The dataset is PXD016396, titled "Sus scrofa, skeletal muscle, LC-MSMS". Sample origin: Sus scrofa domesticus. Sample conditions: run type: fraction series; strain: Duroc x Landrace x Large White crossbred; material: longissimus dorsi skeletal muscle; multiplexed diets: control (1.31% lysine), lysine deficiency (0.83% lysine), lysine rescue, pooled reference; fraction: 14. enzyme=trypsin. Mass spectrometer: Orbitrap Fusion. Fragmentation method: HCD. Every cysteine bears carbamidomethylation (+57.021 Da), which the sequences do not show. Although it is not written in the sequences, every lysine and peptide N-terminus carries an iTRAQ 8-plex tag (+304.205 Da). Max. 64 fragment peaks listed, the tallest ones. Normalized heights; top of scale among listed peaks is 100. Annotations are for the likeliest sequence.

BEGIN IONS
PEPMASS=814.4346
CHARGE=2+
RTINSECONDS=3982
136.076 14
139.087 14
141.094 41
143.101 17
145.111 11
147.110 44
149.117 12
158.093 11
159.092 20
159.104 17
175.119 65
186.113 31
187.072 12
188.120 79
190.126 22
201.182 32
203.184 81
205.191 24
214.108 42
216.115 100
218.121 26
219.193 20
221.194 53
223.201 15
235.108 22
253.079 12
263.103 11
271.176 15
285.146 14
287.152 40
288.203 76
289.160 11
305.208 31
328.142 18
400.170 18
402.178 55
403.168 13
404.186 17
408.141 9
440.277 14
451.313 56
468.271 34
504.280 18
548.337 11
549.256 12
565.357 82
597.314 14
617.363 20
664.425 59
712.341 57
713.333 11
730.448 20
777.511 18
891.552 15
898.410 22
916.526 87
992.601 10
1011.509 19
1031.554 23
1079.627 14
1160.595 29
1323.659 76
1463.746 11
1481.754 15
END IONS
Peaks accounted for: [(175.119, "y(1)"), (288.203, "y(2)"), (504.280, "y(4)"), (617.363, "y(5)"), (730.448, "y(6)"), (916.526, "y(7)"), (1031.554, "y(8)"), (1160.595, "y(9)"), (597.314, "b(2)"), (712.341, "b(3)"), (1011.509, "b(5)"), (158.093, "y(1)-17"), (271.176, "y(2)-17"), (440.277, "a(1)"), (136.076, "imm. Y"), (159.092, "imm. W")]
Proposed peptides:
- YEDWLLSEIR: 99%
Mods: only the fixed ones
Formula: C68[13C]7H114N17[15N]O22
Calculated monoisotopic mass: 1626.8560 Da
Backbone bonds with an ion: 8 of 9
Precursor neutral mass: 1626.855 Da
Termini: one end was not made by the enzyme
Residues the ladder does not order: S7-E8